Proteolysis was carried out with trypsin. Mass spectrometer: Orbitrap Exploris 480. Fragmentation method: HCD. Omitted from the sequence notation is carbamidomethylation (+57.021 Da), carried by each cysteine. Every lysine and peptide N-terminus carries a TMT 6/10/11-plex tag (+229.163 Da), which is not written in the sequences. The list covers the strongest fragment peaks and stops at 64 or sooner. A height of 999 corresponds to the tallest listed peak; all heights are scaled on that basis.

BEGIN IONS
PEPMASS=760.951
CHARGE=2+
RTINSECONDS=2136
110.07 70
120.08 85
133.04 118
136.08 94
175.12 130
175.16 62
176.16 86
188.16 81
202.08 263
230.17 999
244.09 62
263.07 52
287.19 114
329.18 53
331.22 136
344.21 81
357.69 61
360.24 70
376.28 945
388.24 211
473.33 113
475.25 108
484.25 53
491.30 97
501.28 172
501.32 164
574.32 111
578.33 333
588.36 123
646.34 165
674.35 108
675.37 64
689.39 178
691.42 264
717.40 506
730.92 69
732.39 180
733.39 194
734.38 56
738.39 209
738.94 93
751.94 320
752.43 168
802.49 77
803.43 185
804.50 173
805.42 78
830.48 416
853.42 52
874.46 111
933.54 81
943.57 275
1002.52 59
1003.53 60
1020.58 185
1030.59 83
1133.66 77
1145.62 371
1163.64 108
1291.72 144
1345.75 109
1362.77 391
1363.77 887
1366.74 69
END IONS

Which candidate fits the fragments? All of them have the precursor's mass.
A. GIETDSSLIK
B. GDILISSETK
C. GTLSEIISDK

Answer: C (GTLSEIISDK). b and y ions matched: 3 for A, 3 for B and 17 for C.

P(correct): 99%
Peak assignments:
376.28,y1
491.30,y2
578.33,y3
691.42,y4
804.50,y5
933.54,y6
1020.58,y7
1133.66,y8
287.19,b1
388.24,b2
501.32,b3
588.36,b4
717.40,b5
830.48,b6
943.57,b7
1030.59,b8
1145.62,b9
360.24,a2
473.33,a3
802.49,a6
751.94,precursor-H2O++
752.43,precursor-NH3++
230.17,cleaved tag
Likely co-fragmented peptide: NMVTGAAQM(ox)DGAILVCAATDGPM(ox)PQTR, 4+, precursor 760.11. Ions: y1 175.12, b2 475.25, y4 501.28, b3 574.32, b4 675.37, b5 732.39, b6 803.43, b7 874.46, b8 1002.52